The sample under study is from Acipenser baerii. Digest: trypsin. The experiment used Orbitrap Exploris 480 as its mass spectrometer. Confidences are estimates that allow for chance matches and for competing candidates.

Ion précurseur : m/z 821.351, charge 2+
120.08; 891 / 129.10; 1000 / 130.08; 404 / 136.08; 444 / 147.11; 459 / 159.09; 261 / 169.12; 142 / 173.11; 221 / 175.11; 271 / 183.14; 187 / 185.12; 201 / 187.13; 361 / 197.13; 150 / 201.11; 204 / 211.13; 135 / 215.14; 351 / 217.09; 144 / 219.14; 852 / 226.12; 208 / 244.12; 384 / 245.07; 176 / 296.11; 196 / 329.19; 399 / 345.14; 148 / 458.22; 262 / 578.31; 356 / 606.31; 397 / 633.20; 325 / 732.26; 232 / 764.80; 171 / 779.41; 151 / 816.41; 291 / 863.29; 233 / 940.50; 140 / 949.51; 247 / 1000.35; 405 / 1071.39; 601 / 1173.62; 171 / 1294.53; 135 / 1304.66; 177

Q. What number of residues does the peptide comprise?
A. Number of residues: 14.

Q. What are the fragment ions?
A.
147.11	y1
296.11	y2
633.20	y5
732.26	y6
863.29	y7
1000.35	y8
1071.39	y9
764.80	y13(2+)
215.14	b2
458.22	b4
779.41	b7
1294.53	y11-H2O
197.13	b2-H2O
345.14	internal TDQ

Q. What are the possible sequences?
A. ITDQIAHMVSTC(mmts)C(mmts)K
ID confidence: almost certain, 99%
Runners-up: -

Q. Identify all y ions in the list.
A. y1, y2, y5, y6, y7, y8, y9 and y13.

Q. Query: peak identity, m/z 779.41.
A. That peak, m/z 779.41, is b7: the first 7 residues (ITDQIAH), charge 1+.

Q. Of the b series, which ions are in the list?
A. b2, b4 and b7.